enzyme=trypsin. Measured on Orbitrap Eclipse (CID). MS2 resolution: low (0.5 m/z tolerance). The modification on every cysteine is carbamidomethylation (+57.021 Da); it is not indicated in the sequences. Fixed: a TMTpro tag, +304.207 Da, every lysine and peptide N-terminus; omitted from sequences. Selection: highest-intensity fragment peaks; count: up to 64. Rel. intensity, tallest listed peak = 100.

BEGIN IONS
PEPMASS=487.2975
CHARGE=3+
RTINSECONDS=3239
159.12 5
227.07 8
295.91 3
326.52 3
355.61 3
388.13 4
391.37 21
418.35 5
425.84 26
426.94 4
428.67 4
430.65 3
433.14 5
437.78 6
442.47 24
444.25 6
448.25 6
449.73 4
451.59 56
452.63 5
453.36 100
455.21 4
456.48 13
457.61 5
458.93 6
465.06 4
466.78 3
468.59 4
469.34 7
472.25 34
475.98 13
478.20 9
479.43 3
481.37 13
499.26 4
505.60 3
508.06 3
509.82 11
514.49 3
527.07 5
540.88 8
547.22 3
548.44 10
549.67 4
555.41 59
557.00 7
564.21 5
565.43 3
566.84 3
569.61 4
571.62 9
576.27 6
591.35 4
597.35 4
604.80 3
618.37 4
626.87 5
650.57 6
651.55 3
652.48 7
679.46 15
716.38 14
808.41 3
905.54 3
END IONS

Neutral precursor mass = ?
Neutral mass: 1458.871 Da; formula: (m/z − 1.00728) × 3.

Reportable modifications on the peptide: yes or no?
No, none to report.

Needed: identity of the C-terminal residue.
Lysine, K.

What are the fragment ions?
[(451.59, "y1"), (679.46, "y3"), (905.54, "y5"), (453.36, "y5²⁺"), (509.82, "y6²⁺"), (442.47, "b1"), (555.41, "b2"), (652.48, "b3"), (391.37, "b4²⁺"), (481.37, "precursor-H2O³⁺"), (452.63, "y1 isotope")]

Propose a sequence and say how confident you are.
HLPEDIK
Probability correct: 99%

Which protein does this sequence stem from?
Protein FAM13B (Fam13b, Q8K2H3), residues 628 to 634.

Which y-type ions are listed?
y1, y3, y5 and y6.

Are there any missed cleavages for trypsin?
No missed sites.